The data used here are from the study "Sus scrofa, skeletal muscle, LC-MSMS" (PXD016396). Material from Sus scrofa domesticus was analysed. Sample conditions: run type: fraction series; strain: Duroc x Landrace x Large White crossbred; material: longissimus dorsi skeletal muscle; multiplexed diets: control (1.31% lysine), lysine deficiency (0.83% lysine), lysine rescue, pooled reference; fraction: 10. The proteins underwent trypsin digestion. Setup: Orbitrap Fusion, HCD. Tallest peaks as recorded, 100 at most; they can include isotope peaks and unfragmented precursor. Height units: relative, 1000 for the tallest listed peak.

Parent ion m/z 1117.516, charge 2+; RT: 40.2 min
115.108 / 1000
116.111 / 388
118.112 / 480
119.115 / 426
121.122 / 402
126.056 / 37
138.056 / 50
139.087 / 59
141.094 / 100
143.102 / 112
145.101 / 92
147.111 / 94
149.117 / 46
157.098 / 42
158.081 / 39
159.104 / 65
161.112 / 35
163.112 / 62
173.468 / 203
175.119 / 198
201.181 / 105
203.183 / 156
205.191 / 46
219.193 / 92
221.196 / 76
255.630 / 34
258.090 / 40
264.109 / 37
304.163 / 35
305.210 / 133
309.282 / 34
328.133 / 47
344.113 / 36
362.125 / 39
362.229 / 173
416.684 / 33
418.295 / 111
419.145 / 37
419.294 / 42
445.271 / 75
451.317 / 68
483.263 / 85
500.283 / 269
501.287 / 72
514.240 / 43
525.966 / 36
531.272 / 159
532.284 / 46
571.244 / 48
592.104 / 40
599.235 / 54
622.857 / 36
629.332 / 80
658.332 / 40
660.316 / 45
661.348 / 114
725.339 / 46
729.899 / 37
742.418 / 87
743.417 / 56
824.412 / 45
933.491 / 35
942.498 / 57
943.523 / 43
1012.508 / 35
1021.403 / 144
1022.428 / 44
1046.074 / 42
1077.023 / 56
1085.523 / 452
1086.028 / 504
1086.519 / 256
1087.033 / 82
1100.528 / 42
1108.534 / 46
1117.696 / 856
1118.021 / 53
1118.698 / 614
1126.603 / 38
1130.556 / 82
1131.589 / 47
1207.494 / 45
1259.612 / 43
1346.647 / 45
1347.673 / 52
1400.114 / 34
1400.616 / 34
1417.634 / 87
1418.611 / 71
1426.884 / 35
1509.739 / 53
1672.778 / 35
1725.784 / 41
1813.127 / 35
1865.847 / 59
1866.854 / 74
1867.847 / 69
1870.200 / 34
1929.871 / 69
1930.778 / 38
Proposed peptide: [iTRAQ8plex]-GM[Oxidation]SEYSESTAEIEPVER [very strong, 99%]
Calculated monoisotopic mass: 2233.0363 Da
Bonds covered: 12 of 16
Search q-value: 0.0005
Measured neutral mass: 2233.017 Da
Fragment ions:
* 115.108 = tag reporter
* 1086.028 = precursor-64^2 isotope
* 118.112 = tag reporter
* 1085.523 = precursor-64^2
* 119.115 = tag reporter
* 121.122 = tag reporter
* 116.111 = tag reporter
* 500.283 = y4
* 175.119 = y1
* 362.229 = b1
* 305.210 = tag ion
* 661.348 = b4-64
* 742.418 = y6
* 483.263 = y4-17
* 1130.556 = y10
* 629.332 = y5
* 445.271 = b2-64
* 501.287 = y4 isotope
* 942.498 = y8
* 743.417 = y6 isotope
* 725.339 = b4
* 1108.534 = precursor-18^2
* 1346.647 = y12
* 824.412 = b5-64
* 1259.612 = y11
* 1725.784 = y15
* 304.163 = y2